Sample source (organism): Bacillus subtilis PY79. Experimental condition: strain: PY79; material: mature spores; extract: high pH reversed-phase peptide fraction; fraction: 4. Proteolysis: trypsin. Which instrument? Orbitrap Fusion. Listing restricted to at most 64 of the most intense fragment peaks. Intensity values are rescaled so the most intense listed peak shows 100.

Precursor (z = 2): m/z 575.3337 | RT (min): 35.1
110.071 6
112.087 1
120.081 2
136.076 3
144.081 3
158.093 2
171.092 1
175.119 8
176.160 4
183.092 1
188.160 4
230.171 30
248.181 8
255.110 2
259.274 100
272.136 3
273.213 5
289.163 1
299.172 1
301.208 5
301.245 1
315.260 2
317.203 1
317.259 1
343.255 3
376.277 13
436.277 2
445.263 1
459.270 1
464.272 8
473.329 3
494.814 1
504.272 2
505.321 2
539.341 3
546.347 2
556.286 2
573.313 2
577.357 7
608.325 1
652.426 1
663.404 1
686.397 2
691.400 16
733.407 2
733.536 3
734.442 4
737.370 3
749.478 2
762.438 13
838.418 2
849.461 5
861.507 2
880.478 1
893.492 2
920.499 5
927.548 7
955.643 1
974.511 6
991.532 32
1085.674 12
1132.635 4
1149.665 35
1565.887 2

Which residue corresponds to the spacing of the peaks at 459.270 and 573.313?
Observed 114.043, residue mass 114.043, matched to asparagine (N).

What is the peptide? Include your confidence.
1) [+229.1629]-AYLNAVNR: almost certain

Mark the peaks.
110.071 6 unassigned
112.087 1 imm. R-NH3
120.081 2 unassigned
136.076 3 imm. Y
144.081 3 unassigned
158.093 2 y1-NH3
171.092 1 unassigned
175.119 8 y1
176.160 4 unassigned
183.092 1 unassigned
188.160 4 unassigned
230.171 30 whole tag
248.181 8 unassigned
255.110 2 unassigned
259.274 100 unassigned
272.136 3 y2-NH3
273.213 5 a1
289.163 1 y2
299.172 1 internal-LNA
301.208 5 b1
301.245 1 unassigned
315.260 2 unassigned
317.203 1 unassigned
317.259 1 unassigned
343.255 3 unassigned
376.277 13 unassigned
436.277 2 a2
445.263 1 unassigned
459.270 1 y4
464.272 8 b2
473.329 3 unassigned
494.814 1 unassigned
504.272 2 unassigned
505.321 2 unassigned
539.341 3 unassigned
546.347 2 unassigned
556.286 2 y5-NH3
573.313 2 y5
577.357 7 b3
608.325 1 unassigned
652.426 1 unassigned
663.404 1 a4
686.397 2 y6
691.400 16 b4
733.407 2 unassigned
733.536 3 unassigned
734.442 4 a5
737.370 3 unassigned
749.478 2 unassigned
762.438 13 b5
838.418 2 unassigned
849.461 5 y7
861.507 2 b6
880.478 1 unassigned
893.492 2 unassigned
920.499 5 unassigned
927.548 7 unassigned
955.643 1 unassigned
974.511 6 unassigned
991.532 32 unassigned
1085.674 12 unassigned
1132.635 4 unassigned
1149.665 35 precursor
1565.887 2 unassigned

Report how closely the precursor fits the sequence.
Error in ppm: +2.0 (calculated m/z 575.3325).